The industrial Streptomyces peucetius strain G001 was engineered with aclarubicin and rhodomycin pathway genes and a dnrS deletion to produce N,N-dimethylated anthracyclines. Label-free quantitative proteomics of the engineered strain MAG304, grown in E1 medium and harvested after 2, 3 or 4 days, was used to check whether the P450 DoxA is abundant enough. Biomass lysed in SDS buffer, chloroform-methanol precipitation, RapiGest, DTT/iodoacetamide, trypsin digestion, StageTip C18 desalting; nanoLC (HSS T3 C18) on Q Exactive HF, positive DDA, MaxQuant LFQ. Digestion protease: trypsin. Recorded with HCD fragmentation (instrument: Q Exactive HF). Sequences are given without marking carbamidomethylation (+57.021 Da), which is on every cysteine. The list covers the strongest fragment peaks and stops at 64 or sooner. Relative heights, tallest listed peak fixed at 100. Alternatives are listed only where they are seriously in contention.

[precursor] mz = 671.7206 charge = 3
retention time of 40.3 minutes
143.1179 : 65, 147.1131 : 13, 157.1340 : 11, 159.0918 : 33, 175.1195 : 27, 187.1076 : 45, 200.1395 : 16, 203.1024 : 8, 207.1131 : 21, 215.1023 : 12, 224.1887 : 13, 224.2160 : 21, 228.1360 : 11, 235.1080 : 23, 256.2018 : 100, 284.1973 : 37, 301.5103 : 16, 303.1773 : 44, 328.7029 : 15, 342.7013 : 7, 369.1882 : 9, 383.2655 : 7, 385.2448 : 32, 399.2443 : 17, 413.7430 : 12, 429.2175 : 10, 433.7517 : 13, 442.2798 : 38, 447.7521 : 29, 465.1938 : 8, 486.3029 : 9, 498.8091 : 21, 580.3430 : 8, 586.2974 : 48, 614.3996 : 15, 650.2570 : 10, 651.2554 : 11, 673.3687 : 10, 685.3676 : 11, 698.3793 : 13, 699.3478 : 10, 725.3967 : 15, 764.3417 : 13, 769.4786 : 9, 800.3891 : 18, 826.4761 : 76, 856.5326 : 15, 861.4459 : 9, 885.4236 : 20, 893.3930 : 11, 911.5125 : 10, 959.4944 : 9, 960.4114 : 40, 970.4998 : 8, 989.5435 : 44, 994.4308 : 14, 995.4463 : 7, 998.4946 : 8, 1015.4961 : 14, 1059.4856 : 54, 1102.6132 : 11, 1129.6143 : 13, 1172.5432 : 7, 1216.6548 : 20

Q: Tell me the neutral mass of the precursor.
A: Neutral mass: 2012.140 Da; formula: (m/z − 1.00728) × 3.

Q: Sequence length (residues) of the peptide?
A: Peptide length = 17 residues.

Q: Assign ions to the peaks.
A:
147.1131 → y1 +K
614.3996 → y5
826.4761 → y7 +PD
413.7430 → y7++
989.5435 → y8 +Y
1102.6132 → y9 +I
1216.6548 → y10 +N
399.2443 → b4
342.7013 → b6++ +VW
911.5125 → b8 +IN
447.7521 → b8-NH3++
369.1882 → internal PDR
159.0918 → immonium W

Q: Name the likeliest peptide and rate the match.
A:
* RGGKVWINIYPDRPLTK, 99%